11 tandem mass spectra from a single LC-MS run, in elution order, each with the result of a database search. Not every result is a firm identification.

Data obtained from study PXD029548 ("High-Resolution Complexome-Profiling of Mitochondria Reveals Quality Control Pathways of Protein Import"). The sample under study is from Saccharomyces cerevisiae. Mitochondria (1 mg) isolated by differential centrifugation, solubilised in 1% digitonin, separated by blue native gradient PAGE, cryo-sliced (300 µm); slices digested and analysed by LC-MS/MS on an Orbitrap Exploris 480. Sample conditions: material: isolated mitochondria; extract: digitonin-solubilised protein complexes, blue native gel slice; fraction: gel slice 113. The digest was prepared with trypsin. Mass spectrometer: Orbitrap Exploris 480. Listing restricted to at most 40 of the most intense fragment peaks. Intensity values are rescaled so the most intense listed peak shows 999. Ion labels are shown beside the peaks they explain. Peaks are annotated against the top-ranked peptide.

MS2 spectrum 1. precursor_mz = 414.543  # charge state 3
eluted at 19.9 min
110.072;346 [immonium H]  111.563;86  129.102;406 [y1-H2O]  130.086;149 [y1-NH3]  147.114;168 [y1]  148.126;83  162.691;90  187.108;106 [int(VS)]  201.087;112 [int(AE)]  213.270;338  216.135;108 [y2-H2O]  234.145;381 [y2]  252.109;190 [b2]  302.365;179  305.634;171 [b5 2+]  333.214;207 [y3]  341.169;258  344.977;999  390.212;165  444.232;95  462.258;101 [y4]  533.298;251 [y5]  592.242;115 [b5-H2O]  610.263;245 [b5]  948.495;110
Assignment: HNKDDVAEVSK (0.99)

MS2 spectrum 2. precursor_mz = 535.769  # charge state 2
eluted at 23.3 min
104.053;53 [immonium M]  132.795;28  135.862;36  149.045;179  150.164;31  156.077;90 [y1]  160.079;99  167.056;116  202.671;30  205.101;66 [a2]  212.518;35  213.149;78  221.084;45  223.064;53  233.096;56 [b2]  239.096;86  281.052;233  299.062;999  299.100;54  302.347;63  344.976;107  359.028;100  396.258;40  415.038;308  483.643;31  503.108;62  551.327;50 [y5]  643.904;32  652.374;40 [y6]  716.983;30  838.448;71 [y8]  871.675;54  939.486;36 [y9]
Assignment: MTGETPVAKH (0.90)

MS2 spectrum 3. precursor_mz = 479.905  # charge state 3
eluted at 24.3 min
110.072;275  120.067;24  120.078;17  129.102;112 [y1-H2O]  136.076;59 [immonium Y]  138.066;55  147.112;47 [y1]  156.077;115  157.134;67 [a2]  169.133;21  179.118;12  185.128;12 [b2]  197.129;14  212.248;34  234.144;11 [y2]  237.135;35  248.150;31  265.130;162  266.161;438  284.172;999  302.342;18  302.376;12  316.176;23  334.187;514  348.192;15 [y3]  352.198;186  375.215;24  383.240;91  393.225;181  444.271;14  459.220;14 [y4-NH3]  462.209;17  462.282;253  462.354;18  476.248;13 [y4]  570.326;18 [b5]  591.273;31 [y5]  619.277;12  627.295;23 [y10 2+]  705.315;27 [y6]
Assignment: ALKEQYNDQNSK (0.90)

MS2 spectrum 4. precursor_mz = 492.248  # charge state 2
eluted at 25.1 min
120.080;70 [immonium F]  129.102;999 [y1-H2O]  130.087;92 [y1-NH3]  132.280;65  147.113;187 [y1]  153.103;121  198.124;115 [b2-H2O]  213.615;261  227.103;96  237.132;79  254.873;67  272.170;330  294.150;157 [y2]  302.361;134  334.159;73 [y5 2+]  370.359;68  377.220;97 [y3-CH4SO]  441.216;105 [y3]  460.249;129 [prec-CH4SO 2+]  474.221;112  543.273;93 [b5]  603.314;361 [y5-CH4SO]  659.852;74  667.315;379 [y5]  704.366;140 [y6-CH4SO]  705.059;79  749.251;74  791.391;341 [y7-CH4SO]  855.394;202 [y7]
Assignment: KSTPEFM(ox)K (0.99)

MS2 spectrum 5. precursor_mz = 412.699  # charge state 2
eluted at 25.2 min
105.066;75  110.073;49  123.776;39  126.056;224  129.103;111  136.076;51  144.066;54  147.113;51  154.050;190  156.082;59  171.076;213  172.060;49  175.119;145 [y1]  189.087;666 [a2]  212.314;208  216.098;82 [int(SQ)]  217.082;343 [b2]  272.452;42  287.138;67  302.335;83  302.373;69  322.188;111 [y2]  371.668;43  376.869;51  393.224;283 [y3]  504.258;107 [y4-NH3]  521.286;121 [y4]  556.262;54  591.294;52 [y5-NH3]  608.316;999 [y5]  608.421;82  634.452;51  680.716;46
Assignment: SESQAFR (0.99)

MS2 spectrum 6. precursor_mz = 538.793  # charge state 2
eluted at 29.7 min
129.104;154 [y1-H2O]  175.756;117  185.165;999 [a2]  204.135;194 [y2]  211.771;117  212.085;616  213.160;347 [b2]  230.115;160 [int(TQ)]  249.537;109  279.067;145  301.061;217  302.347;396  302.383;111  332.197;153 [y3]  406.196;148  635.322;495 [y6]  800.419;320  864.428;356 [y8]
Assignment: LVTQGM(ox)VQGK (0.90)

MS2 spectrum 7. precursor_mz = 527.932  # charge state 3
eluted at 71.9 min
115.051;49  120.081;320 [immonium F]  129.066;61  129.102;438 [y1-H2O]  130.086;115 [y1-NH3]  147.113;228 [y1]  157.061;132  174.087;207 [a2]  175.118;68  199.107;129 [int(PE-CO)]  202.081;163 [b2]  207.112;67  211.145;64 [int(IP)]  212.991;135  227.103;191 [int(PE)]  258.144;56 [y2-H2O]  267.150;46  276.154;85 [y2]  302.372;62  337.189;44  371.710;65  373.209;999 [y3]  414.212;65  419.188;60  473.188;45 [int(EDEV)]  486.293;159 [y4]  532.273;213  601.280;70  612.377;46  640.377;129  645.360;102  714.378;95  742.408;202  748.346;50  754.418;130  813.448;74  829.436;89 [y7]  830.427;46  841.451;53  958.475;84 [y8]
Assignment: NSFFKEDEVIPEK (0.99)

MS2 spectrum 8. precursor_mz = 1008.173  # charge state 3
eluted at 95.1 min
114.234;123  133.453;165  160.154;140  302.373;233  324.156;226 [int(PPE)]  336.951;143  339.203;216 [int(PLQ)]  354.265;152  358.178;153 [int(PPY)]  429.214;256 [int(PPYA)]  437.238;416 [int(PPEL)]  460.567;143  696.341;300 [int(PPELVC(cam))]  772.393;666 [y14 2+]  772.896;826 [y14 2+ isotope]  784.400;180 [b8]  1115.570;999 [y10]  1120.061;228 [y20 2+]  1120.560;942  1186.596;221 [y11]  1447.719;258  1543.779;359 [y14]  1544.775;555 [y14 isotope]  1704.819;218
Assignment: LGPLQGSMPPELVC(cam)PPYAPGETKEDIAR (0.60)

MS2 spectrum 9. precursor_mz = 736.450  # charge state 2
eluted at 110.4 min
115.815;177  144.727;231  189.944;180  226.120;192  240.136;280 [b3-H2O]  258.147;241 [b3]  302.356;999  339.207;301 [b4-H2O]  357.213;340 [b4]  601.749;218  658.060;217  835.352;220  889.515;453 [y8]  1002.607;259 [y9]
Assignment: IGSVLISMLIQVAK (0.90)

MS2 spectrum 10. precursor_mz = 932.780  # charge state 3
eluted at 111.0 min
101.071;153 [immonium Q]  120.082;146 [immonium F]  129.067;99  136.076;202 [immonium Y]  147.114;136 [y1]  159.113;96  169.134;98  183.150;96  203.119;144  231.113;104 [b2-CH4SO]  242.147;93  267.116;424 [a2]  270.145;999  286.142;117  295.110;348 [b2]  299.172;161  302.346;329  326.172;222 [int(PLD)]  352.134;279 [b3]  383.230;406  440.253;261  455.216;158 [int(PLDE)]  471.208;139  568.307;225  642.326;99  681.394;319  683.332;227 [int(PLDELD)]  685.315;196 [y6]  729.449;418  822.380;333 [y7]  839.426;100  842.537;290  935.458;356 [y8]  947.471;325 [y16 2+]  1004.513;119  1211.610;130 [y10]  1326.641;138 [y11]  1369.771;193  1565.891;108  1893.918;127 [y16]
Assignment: M(ox)FGFQYLPLDELDYIIHSSYNSK (0.90)

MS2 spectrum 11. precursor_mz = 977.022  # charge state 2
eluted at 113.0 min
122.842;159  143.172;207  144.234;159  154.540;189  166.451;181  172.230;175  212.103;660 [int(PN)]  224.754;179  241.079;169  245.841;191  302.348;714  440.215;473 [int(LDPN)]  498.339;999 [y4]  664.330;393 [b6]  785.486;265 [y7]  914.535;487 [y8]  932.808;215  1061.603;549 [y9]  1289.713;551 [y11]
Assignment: (pyro)-QLDPNLDLFESSLPILR (0.90)